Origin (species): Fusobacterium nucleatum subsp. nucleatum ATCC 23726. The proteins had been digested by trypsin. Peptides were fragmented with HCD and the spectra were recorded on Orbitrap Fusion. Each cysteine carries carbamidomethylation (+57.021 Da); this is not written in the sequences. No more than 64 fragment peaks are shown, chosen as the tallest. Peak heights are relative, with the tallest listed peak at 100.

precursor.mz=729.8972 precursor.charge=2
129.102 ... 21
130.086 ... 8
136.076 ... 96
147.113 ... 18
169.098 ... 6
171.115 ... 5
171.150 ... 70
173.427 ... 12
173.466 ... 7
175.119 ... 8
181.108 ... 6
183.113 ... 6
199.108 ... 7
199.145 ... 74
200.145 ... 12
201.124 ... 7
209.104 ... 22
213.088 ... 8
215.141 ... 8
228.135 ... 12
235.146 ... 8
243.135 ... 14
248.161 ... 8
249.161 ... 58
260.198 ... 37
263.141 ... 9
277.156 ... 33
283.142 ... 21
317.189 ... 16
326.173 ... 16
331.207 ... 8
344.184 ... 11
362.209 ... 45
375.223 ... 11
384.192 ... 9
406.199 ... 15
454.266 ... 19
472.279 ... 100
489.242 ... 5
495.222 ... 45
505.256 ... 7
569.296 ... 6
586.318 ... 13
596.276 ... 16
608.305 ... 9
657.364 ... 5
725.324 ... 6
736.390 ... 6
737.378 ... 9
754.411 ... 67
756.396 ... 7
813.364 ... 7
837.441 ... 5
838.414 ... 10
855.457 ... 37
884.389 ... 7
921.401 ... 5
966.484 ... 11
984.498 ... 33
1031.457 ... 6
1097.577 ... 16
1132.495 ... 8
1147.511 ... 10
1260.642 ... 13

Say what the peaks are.
147.113 y1 +K
260.198 y2 +L
375.223 y3 +N[Deamidated]
472.279 y4 +P
586.318 y5 +N
657.364 y6 +A
754.411 y7 +P
855.457 y8 +T
984.498 y9 +E
1097.577 y10 +L
1260.642 y11 +Y
199.145 b2 +VV
362.209 b3 +Y
129.102 y1-H2O
130.086 y1-NH3
454.266 y4-H2O
569.296 y5-NH3
737.378 y7-NH3
837.441 y8-H2O
966.484 y9-H2O
171.150 a2
169.098 internal PA
199.108 internal TP
213.088 internal PN[Deamidated]
215.141 internal LE-CO
235.146 internal VY-CO
243.135 internal LE
249.161 internal YL-CO
263.141 internal VY
277.156 internal YL
283.142 internal PAN
326.173 internal PN[Deamidated]L
344.184 internal LET
406.199 internal YLE
495.222 internal PANPN[Deamidated]
608.305 internal PANPN[Deamidated]L
136.076 immonium Y

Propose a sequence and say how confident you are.
VVYLETPANPN[Deamidated]LK [99%]

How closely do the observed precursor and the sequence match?
By calculation the m/z is 729.8956, which means an error of +2.2 ppm.